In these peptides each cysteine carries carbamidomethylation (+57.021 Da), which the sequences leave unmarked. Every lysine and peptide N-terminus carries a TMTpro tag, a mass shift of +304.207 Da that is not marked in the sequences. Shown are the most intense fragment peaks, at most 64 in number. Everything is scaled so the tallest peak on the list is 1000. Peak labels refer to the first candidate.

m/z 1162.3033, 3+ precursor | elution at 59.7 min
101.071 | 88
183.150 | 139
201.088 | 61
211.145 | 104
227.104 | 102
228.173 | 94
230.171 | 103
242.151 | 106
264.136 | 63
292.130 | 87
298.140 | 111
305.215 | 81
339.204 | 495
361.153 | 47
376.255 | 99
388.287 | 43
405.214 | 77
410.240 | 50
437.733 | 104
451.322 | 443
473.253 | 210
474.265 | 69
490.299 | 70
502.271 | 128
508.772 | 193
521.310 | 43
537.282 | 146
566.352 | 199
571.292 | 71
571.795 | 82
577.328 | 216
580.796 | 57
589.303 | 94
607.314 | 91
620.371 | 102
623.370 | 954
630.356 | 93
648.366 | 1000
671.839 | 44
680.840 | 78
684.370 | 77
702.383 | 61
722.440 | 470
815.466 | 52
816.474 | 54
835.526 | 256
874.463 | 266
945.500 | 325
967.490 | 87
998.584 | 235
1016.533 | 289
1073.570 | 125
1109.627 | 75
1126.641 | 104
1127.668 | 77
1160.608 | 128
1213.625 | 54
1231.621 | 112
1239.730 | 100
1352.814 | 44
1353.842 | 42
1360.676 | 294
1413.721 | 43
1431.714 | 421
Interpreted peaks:
451.322 y1
566.352 y2
623.370 y3
722.440 y4
835.526 y5
998.584 y6
1126.641 y7
1239.730 y8
620.371 y8^2
1352.814 y9
376.255 b1
490.299 b3
577.328 b4
648.366 b5
874.463 b7
945.500 b8
1016.533 b9
1073.570 b10
1160.608 b11
1231.621 b12
1360.676 b13
1431.714 b14
1109.627 y7-NH3
630.356 b5-H2O
1213.625 b12-H2O
1413.721 b14-H2O
183.150 internal PL-CO
201.088 internal EA
211.145 internal PL
227.104 internal PE
242.151 internal LQ
264.136 internal QY-CO
292.130 internal QY
298.140 internal APE
339.204 internal PLQ
405.214 internal LQY
410.240 internal APLQ
502.271 internal PLQY
589.303 internal PLQYS
702.383 internal PLQYSL
101.071 Imm-Q
305.215 tag ion
Match: AGGSAPEAAGSAEAPLQYSLLLQYLVGDK, 99%
Bonds covered: 21 of 28
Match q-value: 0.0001
Protein: Mitochondrial import inner membrane translocase subunit Tim22 (Timm22, Q9CQ85)
Protein's organism: Mus musculus
Precursor neutral mass: 3483.888 Da

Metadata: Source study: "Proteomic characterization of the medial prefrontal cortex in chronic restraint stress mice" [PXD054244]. The sample material stems from Mus musculus. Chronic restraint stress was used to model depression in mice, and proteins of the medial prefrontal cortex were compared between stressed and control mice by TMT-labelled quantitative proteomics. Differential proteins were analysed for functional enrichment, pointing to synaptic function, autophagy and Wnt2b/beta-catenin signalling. The sample: material: medial prefrontal cortex. For digestion, trypsin was used. For these measurements the instrument was Orbitrap Fusion Lumos.